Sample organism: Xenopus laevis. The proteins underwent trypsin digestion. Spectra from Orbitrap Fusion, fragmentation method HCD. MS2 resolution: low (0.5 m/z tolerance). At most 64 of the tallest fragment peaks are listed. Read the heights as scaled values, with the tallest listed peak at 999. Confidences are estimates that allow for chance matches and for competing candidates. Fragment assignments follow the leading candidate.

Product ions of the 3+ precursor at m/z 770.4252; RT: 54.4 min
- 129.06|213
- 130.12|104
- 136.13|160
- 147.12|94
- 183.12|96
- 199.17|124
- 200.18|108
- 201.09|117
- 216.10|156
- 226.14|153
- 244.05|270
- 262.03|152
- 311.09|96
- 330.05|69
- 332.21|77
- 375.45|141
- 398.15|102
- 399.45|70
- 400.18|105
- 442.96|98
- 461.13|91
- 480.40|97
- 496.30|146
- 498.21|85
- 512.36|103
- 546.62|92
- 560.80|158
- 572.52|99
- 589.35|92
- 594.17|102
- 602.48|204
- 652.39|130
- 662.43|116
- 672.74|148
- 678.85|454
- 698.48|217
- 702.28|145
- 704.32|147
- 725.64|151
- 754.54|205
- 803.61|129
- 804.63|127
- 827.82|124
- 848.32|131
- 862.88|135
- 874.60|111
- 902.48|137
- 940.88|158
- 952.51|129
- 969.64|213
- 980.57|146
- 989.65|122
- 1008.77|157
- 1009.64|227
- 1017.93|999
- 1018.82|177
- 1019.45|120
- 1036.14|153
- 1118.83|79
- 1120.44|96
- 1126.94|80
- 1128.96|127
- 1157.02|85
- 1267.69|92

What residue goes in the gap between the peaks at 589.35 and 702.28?
A residue mass of 113.08, that of leucine or isoleucine (L/I), matches the observed gap of 112.93.

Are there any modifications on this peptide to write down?
None to report.

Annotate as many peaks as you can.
{"129.06": "y1-H2O+ or b2++", "147.12": "y1+", "244.05": "y3-NH3+", "332.21": "y4+", "375.45": "b6++", "461.13": "y5+", "496.30": "b8++", "560.80": "b9++", "589.35": "y6+", "698.48": "b11++", "702.28": "y7+", "902.48": "y16++", "980.57": "b16-H2O++", "989.65": "b16++", "1120.44": "b9+", "1267.69": "b10+"}

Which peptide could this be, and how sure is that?
VRHIENLEEFQLVLKEAGGK, 99%

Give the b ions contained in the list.
b6, b8, b9, b10, b11 and b16.

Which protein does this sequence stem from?
MGC80314 protein (XB5909790.S, Q6GQ64), residues 2 to 21.

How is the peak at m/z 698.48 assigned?
You are looking at b11++ at m/z 698.48, which corresponds to the first 11 residues (VRHIENLEEFQ), charge 2+.